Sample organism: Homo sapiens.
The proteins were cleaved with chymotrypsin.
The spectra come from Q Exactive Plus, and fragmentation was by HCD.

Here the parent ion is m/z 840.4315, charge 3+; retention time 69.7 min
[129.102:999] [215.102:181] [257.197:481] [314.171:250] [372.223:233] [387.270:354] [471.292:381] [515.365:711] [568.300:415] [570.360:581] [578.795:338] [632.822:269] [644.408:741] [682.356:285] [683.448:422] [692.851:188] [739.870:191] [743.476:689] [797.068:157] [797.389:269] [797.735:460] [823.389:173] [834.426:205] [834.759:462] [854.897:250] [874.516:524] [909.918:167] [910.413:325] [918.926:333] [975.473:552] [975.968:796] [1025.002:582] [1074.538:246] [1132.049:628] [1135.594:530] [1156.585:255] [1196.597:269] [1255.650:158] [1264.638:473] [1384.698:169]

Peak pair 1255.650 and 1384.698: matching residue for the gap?
Taking the difference yields 129.048, in agreement with glutamate (E), residue mass 129.043.

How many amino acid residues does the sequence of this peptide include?
Number of residues: 21.

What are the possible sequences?
KKDVVIQDDDVEC(cam)TMVEKRVL (secure, 99%)

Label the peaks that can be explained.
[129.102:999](b2^2+) [215.102:181](internal DV) [257.197:481](b2) [314.171:250](internal DVV) [372.223:233](b3) [387.270:354](y3) [471.292:381](b4) [515.365:711](y4) [568.300:415](y9^2+) [570.360:581](b5) [578.795:338](b10^2+) [632.822:269](y10^2+) [644.408:741](y5) [682.356:285](y11^2+) [683.448:422](b6) [692.851:188](b12^2+) [739.870:191](y12^2+) [743.476:689](y6) [797.068:157](n/a) [797.389:269](y13^2+) [797.735:460](y20^3+) [823.389:173](b14^2+) [834.426:205](prec-18^3+) [834.759:462](prec-17^3+) [854.897:250](y14^2+) [874.516:524](y7) [909.918:167](y15-18^2+) [910.413:325](y15-17^2+) [918.926:333](y15^2+) [975.473:552](y16^2+) [975.968:796](y16^2+ isotope) [1025.002:582](y17^2+) [1074.538:246](y18^2+) [1132.049:628](y19^2+) [1135.594:530](y9) [1156.585:255](b10) [1196.597:269](n/a) [1255.650:158](b11) [1264.638:473](y10) [1384.698:169](b12)